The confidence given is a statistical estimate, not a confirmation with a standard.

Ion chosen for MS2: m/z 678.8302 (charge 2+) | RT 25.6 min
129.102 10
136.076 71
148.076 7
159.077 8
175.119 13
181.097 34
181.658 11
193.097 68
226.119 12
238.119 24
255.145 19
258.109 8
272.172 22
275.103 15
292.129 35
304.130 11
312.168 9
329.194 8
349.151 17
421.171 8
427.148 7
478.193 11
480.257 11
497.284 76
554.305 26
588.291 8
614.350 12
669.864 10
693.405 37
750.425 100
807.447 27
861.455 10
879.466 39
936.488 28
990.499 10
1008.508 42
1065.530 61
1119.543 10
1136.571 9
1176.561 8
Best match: [+57.0215]-YQEEGPVPQPR (likely); or YQE[+57.0215]EGPVPQPR (long shot)
The peaks do not settle the modification site.
Protein: Tight junction protein 2 (Tjp2, Q9Z0U1)
Protein's organism: Mus musculus
Annotation, assuming the first: 175.12 (y1 +R); 272.17 (y2 +P); 497.28 (y4 +PQ); 693.41 (y6 +PV); 750.43 (y7 +G); 879.47 (y8 +E); 1008.51 (y9 +E); 1136.57 (y10 +Q); 349.15 (b2 +[+57.0215]-YQ); 478.19 (b3 +E); 255.15 (y2-NH3); 480.26 (y4-NH3); 861.46 (y8-H2O); 990.50 (y9-H2O); 1119.54 (y10-NH3); 193.10 (a1); 226.12 (int. PQ); 258.11 (int. QE); 136.08 (immonium Y)

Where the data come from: The sample was sourced from Mus musculus. Experimental condition: material: keratinocytes; genotype: Cre-inducible TurboID-MAP3K1 transgenic. Protein cleavage by trypsin. The mass spectrometer used was Orbitrap Eclipse, with HCD as the fragmentation method.